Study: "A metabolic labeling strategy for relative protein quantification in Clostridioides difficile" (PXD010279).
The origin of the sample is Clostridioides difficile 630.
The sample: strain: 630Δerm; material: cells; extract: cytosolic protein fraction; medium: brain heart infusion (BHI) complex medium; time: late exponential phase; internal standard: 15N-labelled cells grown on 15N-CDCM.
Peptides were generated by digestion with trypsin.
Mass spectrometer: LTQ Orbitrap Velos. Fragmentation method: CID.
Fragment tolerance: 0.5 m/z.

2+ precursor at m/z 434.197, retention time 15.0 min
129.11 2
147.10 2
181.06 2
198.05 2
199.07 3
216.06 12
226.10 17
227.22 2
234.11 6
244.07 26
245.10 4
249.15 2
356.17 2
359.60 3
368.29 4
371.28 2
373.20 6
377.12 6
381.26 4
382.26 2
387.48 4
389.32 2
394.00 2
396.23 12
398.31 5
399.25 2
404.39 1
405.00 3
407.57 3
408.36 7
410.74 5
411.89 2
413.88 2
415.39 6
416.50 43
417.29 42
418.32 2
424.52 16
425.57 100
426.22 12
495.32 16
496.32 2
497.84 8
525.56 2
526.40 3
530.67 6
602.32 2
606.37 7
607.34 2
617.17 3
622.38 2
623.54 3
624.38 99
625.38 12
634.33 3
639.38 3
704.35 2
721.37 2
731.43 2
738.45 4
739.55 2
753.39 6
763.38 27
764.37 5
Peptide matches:
* NEENFSK | 0.99
PTMs: none
Formula: C36H54N10O15
Monoisotopic mass: 866.3770 Da
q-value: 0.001
Source protein: Phosphoglycerate kinase (pgk, Q181T8)
Location: 131-137
Organism: Clostridioides difficile
Residues whose order the peaks leave open: none
Peak labels: y2 = 234.11 | y3 = 381.26 | y4 = 495.32 | y5 = 624.38 | y6 = 753.39 | b2 = 244.07 | b3 = 373.20 | b5 = 634.33 | b6 = 721.37 | y1-H2O = 129.11 | b2-H2O = 226.10 | b3-NH3 = 356.17 | b5-NH3 = 617.17 | b6-NH3 = 704.35 | a2 = 216.06 | prec-H2O++ = 425.57 | y4 M+1 = 496.32 | y5 M+1 = 625.38